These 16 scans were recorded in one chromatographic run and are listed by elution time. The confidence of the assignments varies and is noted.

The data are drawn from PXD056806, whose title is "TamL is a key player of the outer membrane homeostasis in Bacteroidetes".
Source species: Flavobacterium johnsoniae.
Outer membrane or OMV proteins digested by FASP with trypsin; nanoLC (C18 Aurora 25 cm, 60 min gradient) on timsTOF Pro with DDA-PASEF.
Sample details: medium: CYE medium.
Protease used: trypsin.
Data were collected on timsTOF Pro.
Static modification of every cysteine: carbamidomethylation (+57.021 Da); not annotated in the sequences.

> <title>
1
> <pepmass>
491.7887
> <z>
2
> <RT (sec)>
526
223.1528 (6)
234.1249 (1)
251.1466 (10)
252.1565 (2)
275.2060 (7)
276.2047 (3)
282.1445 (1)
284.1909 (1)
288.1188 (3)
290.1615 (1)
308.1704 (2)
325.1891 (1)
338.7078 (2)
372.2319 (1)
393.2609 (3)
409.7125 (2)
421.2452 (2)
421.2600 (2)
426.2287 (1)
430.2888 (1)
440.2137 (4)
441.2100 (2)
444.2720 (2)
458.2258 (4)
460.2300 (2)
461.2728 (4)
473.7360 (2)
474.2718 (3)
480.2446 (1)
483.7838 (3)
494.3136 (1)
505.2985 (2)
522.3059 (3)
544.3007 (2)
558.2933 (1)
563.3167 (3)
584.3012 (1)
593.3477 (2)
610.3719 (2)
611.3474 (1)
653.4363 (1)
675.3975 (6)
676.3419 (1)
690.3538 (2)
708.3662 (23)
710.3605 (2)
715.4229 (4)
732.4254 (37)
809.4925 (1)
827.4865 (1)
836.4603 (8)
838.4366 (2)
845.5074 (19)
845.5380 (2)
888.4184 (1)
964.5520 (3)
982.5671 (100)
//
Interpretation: HLGLTADKK
Chance of being right: 0.99
Termini: one end was not made by the enzyme
Annotated peaks: 982.5671 -> prec, 732.4254 -> y7, 708.3662 -> b7, 845.5074 -> y8, 251.1466 -> b2, 836.4603 -> b8, 275.2060 -> y2, 223.1528 -> a2, 675.3975 -> y6, 461.2728 -> y4, 288.1188 -> internal TAD, 393.2609 -> a4, 522.3059 -> b5, 544.3007 -> y5-H2O, 690.3538 -> b7-H2O, 308.1704 -> b3, 593.3477 -> b6, 421.2600 -> b4, 827.4865 -> y8-H2O, 290.1615 -> b3-H2O

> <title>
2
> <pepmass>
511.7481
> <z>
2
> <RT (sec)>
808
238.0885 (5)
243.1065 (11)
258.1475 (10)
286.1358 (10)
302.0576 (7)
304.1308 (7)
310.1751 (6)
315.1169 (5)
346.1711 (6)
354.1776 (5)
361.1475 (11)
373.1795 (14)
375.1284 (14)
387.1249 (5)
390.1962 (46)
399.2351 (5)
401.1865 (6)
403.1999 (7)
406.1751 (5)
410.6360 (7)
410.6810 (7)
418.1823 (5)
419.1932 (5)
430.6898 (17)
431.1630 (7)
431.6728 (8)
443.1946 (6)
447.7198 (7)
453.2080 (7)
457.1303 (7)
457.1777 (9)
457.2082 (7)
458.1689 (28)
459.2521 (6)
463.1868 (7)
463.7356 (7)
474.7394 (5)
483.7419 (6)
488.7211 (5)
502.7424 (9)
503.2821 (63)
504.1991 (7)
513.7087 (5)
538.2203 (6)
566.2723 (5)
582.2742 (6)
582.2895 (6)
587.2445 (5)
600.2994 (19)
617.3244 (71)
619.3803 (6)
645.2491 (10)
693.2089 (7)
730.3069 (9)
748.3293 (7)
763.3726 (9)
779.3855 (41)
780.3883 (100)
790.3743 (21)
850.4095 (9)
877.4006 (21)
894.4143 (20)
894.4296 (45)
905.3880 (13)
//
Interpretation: GANYNINEK
Chance of being right: 0.99
Termini: one end was not made by the enzyme
Annotated peaks: 780.3883 -> y6, 617.3244 -> y5, 503.2821 -> y4, 390.1962 -> y3, 894.4296 -> y7, 877.4006 -> y7-NH3, 600.2994 -> y5-NH3, 243.1065 -> b3, 258.1475 -> y2-H2O, 502.7424 -> prec-H2O²⁺, 730.3069 -> b7-NH3, 447.7198 -> y7²⁺, 406.1751 -> b4

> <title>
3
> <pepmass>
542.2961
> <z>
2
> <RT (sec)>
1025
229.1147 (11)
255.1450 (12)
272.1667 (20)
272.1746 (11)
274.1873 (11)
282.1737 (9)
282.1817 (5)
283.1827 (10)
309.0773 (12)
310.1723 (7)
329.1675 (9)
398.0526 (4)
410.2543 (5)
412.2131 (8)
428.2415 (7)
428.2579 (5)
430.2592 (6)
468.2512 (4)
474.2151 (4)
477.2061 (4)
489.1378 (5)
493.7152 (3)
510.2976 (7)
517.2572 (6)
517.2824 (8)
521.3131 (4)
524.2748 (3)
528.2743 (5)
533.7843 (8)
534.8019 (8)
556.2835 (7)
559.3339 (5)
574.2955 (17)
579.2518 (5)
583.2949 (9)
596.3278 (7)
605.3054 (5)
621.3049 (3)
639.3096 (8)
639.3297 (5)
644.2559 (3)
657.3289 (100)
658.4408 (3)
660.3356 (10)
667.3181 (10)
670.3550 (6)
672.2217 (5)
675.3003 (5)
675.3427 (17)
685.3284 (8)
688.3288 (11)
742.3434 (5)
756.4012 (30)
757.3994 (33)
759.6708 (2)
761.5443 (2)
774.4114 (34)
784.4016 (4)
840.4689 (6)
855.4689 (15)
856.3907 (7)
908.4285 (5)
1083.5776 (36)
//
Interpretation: unidentified

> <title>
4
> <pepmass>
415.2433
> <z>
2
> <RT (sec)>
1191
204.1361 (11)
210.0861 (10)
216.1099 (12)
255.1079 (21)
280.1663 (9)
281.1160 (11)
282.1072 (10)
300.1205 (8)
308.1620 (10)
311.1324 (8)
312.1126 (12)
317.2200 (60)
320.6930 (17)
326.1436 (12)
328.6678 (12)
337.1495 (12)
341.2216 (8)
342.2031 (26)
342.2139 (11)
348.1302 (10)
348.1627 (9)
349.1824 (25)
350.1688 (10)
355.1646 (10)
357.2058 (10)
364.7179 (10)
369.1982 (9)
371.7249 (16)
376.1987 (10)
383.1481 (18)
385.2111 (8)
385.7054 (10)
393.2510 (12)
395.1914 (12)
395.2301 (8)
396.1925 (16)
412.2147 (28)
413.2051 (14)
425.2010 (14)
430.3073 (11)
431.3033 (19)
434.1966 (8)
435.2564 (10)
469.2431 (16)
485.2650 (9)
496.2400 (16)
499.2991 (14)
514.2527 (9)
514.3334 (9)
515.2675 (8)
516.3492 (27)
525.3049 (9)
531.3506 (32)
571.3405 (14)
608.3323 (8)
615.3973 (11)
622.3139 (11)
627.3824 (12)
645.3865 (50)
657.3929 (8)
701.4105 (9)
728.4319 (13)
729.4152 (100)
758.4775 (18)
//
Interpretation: TNT[Dehydrated]TLLGK
Chance of being right: 0.65
Alternative assignments: T[Dehydrated]NTTLLGK (prob. 0.15)
Localization is not certain.
Annotated peaks for the first candidate: 317.2200 -> y3, 531.3506 -> y5, 496.2400 -> b5-NH3, 728.4319 -> y7, 430.3073 -> y4, 204.1361 -> y2, 282.1072 -> b3-NH3, 364.7179 -> y7²⁺, 514.3334 -> y5-NH3, 608.3323 -> b6-H2O

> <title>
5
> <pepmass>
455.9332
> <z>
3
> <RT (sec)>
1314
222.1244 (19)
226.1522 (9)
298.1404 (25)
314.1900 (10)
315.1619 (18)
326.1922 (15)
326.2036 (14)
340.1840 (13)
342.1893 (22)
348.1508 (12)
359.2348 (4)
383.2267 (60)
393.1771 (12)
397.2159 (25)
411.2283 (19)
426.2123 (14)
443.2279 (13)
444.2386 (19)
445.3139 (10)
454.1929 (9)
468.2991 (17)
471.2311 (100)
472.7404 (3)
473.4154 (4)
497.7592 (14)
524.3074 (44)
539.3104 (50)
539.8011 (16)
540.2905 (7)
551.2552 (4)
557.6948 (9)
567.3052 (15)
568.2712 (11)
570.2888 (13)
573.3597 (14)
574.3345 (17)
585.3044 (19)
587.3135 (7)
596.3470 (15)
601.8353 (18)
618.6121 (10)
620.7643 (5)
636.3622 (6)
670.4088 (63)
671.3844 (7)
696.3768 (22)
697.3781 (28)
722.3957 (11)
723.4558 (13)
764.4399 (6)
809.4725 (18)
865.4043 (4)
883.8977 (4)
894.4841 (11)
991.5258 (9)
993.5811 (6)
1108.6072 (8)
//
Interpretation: RGQEPKPEALLK
Chance of being right: 0.65
Annotated peaks: 471.2311 -> b4, 670.4088 -> y6, 524.3074 -> internal PEALL, 397.2159 -> b7²⁺, 298.1404 -> internal PEA, 342.1893 -> b3, 696.3768 -> b6, 601.8353 -> b11-NH3²⁺, 596.3470 -> y11-H2O²⁺, 573.3597 -> y5, 340.1840 -> b6-NH3²⁺, 314.1900 -> a3, 551.2552 -> b5-NH3

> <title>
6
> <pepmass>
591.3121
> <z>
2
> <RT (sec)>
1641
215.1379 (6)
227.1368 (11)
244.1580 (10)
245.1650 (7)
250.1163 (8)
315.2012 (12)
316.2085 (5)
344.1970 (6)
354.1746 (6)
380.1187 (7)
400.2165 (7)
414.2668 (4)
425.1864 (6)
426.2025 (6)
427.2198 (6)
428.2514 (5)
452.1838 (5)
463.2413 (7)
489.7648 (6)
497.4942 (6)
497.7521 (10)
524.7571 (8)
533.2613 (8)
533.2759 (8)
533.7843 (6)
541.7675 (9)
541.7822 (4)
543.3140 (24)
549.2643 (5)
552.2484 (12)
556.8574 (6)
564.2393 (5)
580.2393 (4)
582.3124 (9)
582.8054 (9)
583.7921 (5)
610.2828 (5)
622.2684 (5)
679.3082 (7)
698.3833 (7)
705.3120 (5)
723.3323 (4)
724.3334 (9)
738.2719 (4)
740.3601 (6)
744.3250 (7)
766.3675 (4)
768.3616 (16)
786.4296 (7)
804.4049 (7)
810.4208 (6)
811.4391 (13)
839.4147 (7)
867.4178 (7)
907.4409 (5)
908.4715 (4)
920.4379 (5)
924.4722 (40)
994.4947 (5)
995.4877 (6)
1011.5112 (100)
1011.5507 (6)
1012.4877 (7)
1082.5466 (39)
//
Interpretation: VASNN[Ammonia-loss]GIEVAPK
Chance of being right: 0.65
Alternative assignments: VASN[Ammonia-loss]NGIEVAPK (prob. 0.10)
Localization is not certain.
Annotated peaks for the first candidate: 1011.5112 -> y10, 924.4722 -> y9, 1082.5466 -> y11, 543.3140 -> y5, 768.3616 -> b8, 315.2012 -> y3, 227.1368 -> y2-NH3, 497.7521 -> y10-NH3²⁺, 582.8054 -> prec-NH3²⁺, 582.3124 -> prec-H2O²⁺, 533.2613 -> y11-NH3²⁺, 867.4178 -> b9, 354.1746 -> b4-H2O, 740.3601 -> a8, 810.4208 -> y8, 994.4947 -> y10-NH3, 452.1838 -> b5-NH3, 920.4379 -> b10-H2O, 907.4409 -> y9-NH3, 414.2668 -> y4, 541.7822 -> y11²⁺

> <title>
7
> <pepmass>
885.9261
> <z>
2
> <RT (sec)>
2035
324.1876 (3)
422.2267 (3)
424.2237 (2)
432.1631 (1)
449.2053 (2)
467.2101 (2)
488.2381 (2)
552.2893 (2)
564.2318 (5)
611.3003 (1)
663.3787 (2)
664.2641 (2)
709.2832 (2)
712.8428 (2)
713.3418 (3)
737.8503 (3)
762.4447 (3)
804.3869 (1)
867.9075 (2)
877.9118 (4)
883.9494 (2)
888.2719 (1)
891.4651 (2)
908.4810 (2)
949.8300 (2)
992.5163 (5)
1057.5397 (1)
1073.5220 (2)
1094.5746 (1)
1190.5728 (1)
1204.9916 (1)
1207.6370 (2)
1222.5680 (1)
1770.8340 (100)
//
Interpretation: YPSTN[Deamidated]NTTEVIQSTSK
Chance of being right: 0.98
Annotated peaks: 564.2318 -> b5, 992.5163 -> y9, 762.4447 -> y7, 422.2267 -> y4, 449.2053 -> b4, 891.4651 -> y8, 663.3787 -> y6, 1207.6370 -> y11, 804.3869 -> y15²⁺, 1190.5728 -> y11-NH3

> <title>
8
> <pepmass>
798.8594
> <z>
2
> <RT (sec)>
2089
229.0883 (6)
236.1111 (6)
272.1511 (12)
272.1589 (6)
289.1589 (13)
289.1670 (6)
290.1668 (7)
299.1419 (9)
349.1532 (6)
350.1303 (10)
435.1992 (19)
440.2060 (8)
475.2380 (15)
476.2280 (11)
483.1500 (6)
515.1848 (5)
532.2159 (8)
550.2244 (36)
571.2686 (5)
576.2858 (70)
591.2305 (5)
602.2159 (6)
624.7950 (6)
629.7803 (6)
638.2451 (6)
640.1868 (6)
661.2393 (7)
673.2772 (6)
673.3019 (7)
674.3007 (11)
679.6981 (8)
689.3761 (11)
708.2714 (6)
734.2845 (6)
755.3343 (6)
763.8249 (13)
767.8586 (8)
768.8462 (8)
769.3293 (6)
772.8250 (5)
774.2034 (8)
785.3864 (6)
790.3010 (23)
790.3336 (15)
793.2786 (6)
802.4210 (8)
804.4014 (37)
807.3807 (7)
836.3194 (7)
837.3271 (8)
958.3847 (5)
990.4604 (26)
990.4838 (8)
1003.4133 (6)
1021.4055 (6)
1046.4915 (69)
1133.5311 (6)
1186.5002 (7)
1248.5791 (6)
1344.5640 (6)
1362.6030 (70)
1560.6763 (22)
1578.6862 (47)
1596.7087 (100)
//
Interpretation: AYNNSGGEN[Deamidated]ITWNR
Chance of being right: 0.95
From protein: SusC-like TonB-dependent receptor (Fjoh_0403, A5FMY7)
Annotated peaks: 1596.7087 -> prec, 576.2858 -> y4, 1362.6030 -> y12, 804.4014 -> y6, 550.2244 -> b5, 990.4604 -> y8, 475.2380 -> y3, 790.3336 -> prec-NH3²⁺, 289.1589 -> y2, 689.3761 -> y5, 532.2159 -> b5-H2O, 673.3019 -> y12-NH3²⁺, 624.7950 -> y11²⁺, 1248.5791 -> y11, 1003.4133 -> b10-H2O, 349.1532 -> b3, 1021.4055 -> b10

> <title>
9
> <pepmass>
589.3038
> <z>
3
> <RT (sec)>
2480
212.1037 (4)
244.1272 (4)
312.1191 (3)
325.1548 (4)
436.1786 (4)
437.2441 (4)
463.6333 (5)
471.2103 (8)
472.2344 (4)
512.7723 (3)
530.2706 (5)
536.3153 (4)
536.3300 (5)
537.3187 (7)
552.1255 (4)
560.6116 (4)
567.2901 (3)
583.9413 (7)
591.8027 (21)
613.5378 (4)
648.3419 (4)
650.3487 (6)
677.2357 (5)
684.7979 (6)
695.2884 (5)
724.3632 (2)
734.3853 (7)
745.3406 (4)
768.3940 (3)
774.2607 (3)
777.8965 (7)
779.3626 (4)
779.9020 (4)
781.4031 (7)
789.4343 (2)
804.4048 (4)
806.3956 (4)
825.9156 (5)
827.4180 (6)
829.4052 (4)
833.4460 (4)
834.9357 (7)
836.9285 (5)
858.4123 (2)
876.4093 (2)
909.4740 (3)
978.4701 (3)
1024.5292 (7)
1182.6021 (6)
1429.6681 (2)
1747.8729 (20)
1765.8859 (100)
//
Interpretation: PNSATISADKMNVVYR
Chance of being right: 0.99
Annotated peaks: 1765.8859 -> prec, 591.8027 -> y10²⁺, 781.4031 -> y6, 734.3853 -> y13²⁺, 777.8965 -> y14²⁺, 1024.5292 -> y8, 834.9357 -> y15²⁺, 1182.6021 -> y10, 825.9156 -> y15-H2O²⁺, 648.3419 -> y11²⁺, 536.3153 -> y4, 212.1037 -> b2, 437.2441 -> y3, 512.7723 -> y8²⁺, 724.3632 -> b8-H2O

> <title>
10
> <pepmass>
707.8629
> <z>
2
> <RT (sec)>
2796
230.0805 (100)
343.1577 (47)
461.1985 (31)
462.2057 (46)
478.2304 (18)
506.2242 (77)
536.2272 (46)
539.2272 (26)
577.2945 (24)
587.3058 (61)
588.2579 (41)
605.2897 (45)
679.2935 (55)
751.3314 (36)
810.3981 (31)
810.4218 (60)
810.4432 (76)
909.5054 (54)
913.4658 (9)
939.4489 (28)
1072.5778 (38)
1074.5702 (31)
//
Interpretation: N[Deamidated]NLYVYDVASKK
Chance of being right: 0.40
Alternative assignments: NN[Deamidated]LYVYDVASKK (prob. 0.35)
Localization is not certain.
Annotated peaks for the first candidate: 230.0805 -> b2, 506.2242 -> b4, 810.4432 -> y7, 909.5054 -> y8, 343.1577 -> b3, 605.2897 -> b5, 588.2579 -> b5-NH3, 1072.5778 -> y9, 751.3314 -> b6-NH3, 577.2945 -> a5, 478.2304 -> a4

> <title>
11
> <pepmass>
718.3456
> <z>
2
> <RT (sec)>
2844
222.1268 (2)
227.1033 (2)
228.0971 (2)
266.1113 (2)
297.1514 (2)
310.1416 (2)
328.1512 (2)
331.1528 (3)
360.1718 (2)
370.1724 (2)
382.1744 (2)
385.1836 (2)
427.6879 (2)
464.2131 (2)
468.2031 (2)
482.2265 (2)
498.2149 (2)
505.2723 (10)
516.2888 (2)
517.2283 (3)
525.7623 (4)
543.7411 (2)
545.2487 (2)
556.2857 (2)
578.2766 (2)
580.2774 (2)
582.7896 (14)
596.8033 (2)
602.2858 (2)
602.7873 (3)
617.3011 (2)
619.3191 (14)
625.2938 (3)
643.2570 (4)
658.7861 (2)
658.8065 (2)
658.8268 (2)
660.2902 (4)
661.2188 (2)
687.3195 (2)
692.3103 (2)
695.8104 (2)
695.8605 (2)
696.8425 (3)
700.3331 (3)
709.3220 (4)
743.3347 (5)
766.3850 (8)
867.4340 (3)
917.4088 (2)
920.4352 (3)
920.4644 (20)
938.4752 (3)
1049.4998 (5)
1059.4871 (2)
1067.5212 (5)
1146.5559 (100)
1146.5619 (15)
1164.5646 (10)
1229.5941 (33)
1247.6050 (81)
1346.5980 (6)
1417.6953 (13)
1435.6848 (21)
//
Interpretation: not identified

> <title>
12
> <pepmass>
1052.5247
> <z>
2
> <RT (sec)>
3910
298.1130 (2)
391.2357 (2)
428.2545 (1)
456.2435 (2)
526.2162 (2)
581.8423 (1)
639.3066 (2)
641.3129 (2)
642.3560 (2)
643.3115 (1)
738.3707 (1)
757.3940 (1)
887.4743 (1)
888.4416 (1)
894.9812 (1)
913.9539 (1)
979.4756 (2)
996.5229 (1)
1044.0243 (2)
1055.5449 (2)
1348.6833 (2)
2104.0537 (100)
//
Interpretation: not identified

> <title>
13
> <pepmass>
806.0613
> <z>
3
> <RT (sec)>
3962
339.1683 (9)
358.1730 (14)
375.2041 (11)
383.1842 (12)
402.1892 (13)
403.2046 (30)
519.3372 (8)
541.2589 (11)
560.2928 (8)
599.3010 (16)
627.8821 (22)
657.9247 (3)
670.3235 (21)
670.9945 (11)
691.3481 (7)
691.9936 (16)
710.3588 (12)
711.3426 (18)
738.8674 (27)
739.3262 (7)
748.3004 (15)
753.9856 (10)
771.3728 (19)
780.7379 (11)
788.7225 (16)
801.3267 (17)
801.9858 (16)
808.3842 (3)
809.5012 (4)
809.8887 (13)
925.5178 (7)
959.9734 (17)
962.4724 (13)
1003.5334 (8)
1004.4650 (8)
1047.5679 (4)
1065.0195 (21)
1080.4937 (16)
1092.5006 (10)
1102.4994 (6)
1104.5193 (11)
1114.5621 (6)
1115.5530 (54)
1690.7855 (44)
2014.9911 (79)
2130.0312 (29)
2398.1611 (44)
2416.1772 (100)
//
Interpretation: STVNPNLTN[Deamidated]EKITGFEAGYGFR
Chance of being right: 0.35
Alternative assignments: STVNPN[Deamidated]LTNEKITGFEAGYGFR (prob. 0.20); STVN[Deamidated]PNLTNEKITGFEAGYGFR (prob. 0.15)
Localization is not certain.
Annotated peaks for the first candidate: 2416.1772 -> prec, 2014.9911 -> y18, 1690.7855 -> y15, 670.3235 -> y6, 1065.0195 -> y19²⁺, 599.3010 -> y5, 541.2589 -> internal PNLTN[Deamidated], 1104.5193 -> y10, 1114.5621 -> y20²⁺

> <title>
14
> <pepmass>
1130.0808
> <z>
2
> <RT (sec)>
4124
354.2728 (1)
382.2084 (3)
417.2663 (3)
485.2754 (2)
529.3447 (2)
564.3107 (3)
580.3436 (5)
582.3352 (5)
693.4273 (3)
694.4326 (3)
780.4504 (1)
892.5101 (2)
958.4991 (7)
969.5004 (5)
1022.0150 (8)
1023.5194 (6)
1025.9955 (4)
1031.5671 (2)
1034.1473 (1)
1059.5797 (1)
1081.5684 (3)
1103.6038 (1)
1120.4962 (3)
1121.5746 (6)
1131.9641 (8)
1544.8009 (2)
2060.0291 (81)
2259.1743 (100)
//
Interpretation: VVPGQVLSEGYATQN[Deamidated]GELALGR
Chance of being right: 0.45
Alternative assignments: VVPGQVLSEGYATQ[Deamidated]NGELALGR (prob. 0.05); VVPGQVLSEGYATQNGELALGR isolated at M+1 (prob. 0.05)
Annotated peaks for the first candidate: 1022.0150 -> y20-H2O²⁺, 958.4991 -> y9, 1121.5746 -> prec-NH3²⁺, 580.3436 -> b6, 693.4273 -> b7, 529.3447 -> y5

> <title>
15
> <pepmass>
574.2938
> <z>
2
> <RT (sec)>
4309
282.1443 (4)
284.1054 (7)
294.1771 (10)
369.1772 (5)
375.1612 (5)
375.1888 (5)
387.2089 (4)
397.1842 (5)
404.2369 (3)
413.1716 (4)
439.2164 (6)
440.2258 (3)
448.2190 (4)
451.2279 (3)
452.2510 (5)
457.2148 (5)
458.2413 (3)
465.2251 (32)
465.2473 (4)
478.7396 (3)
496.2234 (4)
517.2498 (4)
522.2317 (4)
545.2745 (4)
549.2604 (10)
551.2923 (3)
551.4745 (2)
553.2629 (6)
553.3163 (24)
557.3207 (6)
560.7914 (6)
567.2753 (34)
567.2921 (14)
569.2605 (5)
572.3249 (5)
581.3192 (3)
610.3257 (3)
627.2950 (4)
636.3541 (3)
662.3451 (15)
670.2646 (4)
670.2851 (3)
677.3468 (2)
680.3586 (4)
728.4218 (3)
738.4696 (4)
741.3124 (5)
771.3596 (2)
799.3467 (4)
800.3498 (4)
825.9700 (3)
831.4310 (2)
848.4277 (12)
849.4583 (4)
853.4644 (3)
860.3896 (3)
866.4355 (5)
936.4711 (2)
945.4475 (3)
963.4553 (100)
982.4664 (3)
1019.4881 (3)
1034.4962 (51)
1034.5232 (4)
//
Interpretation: LAD[Dehydrated]WLTGDFK
Chance of being right: 0.85
Annotated peaks: 963.4553 -> y8, 1034.4962 -> y9, 567.2753 -> y5, 662.3451 -> y6-H2O, 848.4277 -> y7-H2O, 294.1771 -> y2, 549.2604 -> y5-H2O, 866.4355 -> y7, 397.1842 -> internal D[Dehydrated]WL, 282.1443 -> b3, 448.2190 -> y4-H2O, 680.3586 -> y6, 458.2413 -> internal WLTG, 945.4475 -> y8-H2O

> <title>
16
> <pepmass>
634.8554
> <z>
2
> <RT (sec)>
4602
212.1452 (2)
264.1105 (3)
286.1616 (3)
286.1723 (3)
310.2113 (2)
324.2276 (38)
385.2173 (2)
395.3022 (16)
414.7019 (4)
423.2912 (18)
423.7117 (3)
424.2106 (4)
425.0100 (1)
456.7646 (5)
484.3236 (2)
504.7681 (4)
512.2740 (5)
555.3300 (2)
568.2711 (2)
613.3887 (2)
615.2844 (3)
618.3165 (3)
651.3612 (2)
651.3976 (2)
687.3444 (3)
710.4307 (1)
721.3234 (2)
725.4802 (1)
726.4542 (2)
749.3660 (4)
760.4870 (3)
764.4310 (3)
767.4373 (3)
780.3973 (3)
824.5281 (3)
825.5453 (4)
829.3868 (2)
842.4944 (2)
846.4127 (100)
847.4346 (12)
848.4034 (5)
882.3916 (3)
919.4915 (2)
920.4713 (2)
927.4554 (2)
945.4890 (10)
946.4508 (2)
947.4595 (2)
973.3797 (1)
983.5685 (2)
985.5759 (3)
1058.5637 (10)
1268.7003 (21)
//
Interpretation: PLLVPMSEVAGR
Chance of being right: 0.90
Termini: one end was not made by the enzyme
Annotated peaks: 846.4127 -> y8, 324.2276 -> b3, 1268.7003 -> prec, 423.2912 -> b4, 395.3022 -> a4, 1058.5637 -> y10, 945.4890 -> y9, 414.7019 -> y8-H2O²⁺, 749.3660 -> y7, 423.7117 -> y8²⁺, 615.2844 -> internal PMSEVA, 618.3165 -> y6, 385.2173 -> y4-NH3, 310.2113 -> internal LVP, 927.4554 -> y9-H2O, 651.3976 -> b6, 829.3868 -> y8-NH3